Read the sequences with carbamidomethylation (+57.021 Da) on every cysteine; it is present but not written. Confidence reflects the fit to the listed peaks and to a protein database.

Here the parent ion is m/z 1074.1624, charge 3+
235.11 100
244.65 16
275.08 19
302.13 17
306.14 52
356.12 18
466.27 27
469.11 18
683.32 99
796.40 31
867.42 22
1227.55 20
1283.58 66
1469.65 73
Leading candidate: SFASSGGPMIGHYTQMVWGETEALGCGYVK (strong, 90%)
Mass error: +5.9 ppm
Share of listed intensity explained: 88%
Bonds covered: 8 of 29
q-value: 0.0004
Residues whose order the peaks leave open: S1-F2, S4-V17, G19-E22, G25-C26, G27-K30
Marked peaks: 235.11 b2+ | 275.08 int. GCG | 302.13 int. TEA | 306.14 b3+ | 466.27 y4+ | 683.32 y6+ | 796.40 y7+ | 867.42 y8+ | 1283.58 y12+ | 1469.65 y13+

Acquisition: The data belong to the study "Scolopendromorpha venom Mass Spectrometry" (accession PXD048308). Whole venoms from individual scolopendromorph centipedes were digested with trypsin and analysed by LC-MS/MS to characterise venom protein composition. Each individual venom sample was injected in technical triplicate, with spiked E. coli protein standards for label-free quantification. Sample conditions: organism: Hemiscolopendra marginata; material: whole venom; extract: tryptic digest with spiked E. coli protein standards. Digest: trypsin. Instrument of acquisition: Q Exactive HF.